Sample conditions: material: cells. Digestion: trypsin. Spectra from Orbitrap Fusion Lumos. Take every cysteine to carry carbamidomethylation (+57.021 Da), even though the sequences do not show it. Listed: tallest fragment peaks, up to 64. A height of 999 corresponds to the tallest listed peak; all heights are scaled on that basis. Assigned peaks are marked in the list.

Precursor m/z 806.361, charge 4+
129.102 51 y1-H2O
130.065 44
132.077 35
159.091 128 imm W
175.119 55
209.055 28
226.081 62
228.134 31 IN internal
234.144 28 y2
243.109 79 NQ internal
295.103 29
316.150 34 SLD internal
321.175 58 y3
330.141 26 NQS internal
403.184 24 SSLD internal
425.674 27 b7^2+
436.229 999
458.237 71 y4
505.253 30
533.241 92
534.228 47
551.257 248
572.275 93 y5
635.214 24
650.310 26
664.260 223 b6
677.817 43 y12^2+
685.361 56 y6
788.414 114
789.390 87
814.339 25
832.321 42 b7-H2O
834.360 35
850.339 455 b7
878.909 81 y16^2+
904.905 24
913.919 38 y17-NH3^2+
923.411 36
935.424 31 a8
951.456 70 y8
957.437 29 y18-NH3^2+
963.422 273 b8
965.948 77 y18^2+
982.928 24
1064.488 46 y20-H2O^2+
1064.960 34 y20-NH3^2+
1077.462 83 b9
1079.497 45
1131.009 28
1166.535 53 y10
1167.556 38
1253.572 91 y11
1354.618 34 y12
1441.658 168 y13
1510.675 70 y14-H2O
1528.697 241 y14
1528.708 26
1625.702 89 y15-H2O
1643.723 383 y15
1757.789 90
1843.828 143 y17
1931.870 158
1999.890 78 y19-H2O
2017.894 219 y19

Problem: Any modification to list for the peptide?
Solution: No modification to report.

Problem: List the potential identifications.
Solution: KSDSDMWINQSSSLDSSTSSQEHLNHSSK (99%)

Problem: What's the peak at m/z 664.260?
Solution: The ion b6 gives the peak at m/z 664.260; it corresponds to the first 6 residues (KSDSDM), charge 1+.

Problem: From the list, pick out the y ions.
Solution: y2, y3, y4, y5, y6, y8, y10, y11, y12, y13, y14, y15, y16, y17, y18 and y19.

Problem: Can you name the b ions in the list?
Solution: b6, b7, b8 and b9.